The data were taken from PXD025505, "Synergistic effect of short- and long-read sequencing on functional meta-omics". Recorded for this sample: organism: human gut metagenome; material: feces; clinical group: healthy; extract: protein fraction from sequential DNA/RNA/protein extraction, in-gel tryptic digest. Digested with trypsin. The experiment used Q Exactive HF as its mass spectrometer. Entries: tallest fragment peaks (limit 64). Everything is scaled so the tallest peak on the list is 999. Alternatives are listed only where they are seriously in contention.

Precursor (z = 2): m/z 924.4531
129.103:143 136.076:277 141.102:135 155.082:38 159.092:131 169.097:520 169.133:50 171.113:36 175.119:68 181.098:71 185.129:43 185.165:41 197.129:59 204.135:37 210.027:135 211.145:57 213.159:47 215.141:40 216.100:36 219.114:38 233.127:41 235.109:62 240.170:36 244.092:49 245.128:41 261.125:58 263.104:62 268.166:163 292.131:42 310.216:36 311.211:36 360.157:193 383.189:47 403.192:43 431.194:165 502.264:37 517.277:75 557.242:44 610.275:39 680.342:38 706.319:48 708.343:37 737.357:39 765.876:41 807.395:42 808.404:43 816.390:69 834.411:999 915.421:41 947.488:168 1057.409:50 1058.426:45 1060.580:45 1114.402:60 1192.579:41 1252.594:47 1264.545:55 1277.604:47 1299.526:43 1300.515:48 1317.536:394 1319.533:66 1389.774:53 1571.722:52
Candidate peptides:
1. YQDSFFLIPGYGAQGGK - 99%
Elemental formula: C87H122N20O25
Theoretical neutral mass: 1846.8890 Da
Precursor mass error: +1.4 ppm
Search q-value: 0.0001
Measured neutral mass: 1846.892 Da
Residues whose order the peaks leave open: Y1-Q2, D3-F6, G12-G15, G16-K17
Labelled peaks:
- y9, 834.41
- imm Y, 136.08
- y10, 947.49
- internal IPG, 268.17
- y1-H2O, 129.10
- y6, 517.28
- y11, 1060.58
- b2, 292.13
- y8, 737.36
- y7, 680.34
- y2, 204.14